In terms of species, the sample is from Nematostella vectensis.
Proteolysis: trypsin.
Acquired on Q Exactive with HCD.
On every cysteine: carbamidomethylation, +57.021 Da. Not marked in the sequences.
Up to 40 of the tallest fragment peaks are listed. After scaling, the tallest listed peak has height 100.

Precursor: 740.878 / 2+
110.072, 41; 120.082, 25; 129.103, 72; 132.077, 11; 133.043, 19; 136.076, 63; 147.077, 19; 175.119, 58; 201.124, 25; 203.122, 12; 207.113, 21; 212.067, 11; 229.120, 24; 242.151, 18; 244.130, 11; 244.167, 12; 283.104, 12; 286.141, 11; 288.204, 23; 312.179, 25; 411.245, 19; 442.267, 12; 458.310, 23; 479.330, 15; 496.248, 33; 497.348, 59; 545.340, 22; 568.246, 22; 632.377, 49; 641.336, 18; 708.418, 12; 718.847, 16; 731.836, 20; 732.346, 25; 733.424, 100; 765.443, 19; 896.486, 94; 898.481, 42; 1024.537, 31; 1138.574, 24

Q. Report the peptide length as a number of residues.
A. Its length is 13 residues.

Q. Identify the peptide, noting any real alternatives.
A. LDNNQYTSSGILR - 99%

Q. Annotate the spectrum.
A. 136.08 Imm-Y | 175.12 y_1 | 201.12 a_2 | 229.12 b_2 | 288.20 y_2 | 458.31 y_4 | 545.34 y_5 | 568.25 b_5-NH3 | 632.38 y_6 | 733.42 y_7 | 896.49 y_8 | 1024.54 y_9 | 1138.57 y_10

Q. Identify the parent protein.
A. phosphoethanolamine N-methyltransferase (NEMVEDRAFT_v1g164983, A7S0M9), residues 13 to 25.

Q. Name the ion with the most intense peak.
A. The peak at m/z 733.424 is the ion y_7, which here means the last 7 residues (TSSGILR), charge 1+.